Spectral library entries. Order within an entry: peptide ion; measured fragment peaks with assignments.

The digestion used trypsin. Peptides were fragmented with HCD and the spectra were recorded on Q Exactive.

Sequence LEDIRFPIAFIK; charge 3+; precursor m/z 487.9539
69.070	1	?
70.066	6	Imm-P
72.081	2	?
84.045	1	Imm-E-H2O
84.081	10	Imm-K-NH3
86.060	2	?
86.097	100	Imm-L/I
87.044	4	?
89.060	15	?
99.044	4	?
102.055	5	Imm-E
102.068	1	?
103.039	1	?
104.053	1	?
110.071	1	?
117.091	1	?
120.081	28	Imm-F
129.102	12	y1-H2O+
130.086	12	y1-NH3+
133.086	13	?
147.112	17	y1+
155.099	2	?
173.128	4	?
177.112	5	?
197.127	1	?
201.123	2	?
207.112	2	?
215.139	14	a2+
219.111	2	int(AF)
233.165	1	?
243.133	3	b2+
260.196	6	y2+
308.696	2	?
315.174	1	?
351.223	1	?
385.216	1	int(DIR)
407.267	1	y3+
478.305	2	y4+
552.849	5	y9++
610.362	2	y10++
674.883	1	y11++
675.383	1	y11++ isotope
Assignment confidence: 99%